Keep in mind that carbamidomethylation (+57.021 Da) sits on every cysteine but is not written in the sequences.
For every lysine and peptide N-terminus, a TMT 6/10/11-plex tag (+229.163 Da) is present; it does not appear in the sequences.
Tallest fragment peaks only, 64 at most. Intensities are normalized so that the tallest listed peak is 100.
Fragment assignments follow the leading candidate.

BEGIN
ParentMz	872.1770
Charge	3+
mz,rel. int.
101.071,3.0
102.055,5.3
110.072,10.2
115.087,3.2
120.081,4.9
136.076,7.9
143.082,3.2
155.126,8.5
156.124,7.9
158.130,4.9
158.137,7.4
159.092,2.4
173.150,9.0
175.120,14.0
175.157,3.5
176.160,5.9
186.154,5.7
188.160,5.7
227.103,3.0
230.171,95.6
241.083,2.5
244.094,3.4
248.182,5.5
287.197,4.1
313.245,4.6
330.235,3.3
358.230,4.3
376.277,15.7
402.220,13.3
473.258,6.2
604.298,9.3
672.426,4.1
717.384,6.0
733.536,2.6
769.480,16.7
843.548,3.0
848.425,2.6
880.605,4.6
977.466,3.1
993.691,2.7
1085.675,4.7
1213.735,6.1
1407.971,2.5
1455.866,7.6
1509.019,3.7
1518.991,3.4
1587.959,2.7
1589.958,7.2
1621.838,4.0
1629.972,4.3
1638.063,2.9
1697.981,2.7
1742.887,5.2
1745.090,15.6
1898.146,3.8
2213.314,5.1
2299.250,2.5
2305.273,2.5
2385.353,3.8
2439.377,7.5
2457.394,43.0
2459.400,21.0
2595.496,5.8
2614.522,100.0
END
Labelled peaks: 102.055 E immonium; 120.081 F immonium; 230.171 cleaved tag; 376.277 y1; 402.220 b2; 473.258 b3; 604.298 b4; 717.384 b5; 733.536 y2; 848.425 b6; 880.605 y3; 977.466 b7; 993.691 y4; 1407.971 y6; 1509.019 y7; 1621.838 b11; 1638.063 y8; 1898.146 y10; 2213.314 y13; 2614.522 parent
Rank 1: GDAMIMEETGKIFKK
Posterior probability: 0.99
Share of listed intensity explained: 49% | Bonds covered: 12 of 14 | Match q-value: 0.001 | Source protein: Proliferation-associated protein 2G4 (PA2G4, Q9UQ80) | Residues: 52-66 | Residues the ladder does not order: G1-D2, G10-K11

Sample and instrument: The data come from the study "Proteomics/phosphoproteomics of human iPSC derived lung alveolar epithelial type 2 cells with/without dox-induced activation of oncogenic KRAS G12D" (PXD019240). The sample comes from Homo sapiens. Experimental condition: strain: iPSC line with NKX2-1 GFP and SFTPC tdTomato reporters; material: iPSC-derived alveolar epithelial type 2 cells; genotype: doxycycline-inducible KRAS G12D in AAVS1; extract: whole proteome; tmt mix: doxycycline vs vehicle. Proteolysis was carried out with trypsin. Tandem mass spectra were obtained on Q Exactive HF-X. Processing: isotope clusters collapsed and converted to charge 1; other peaks left as measured.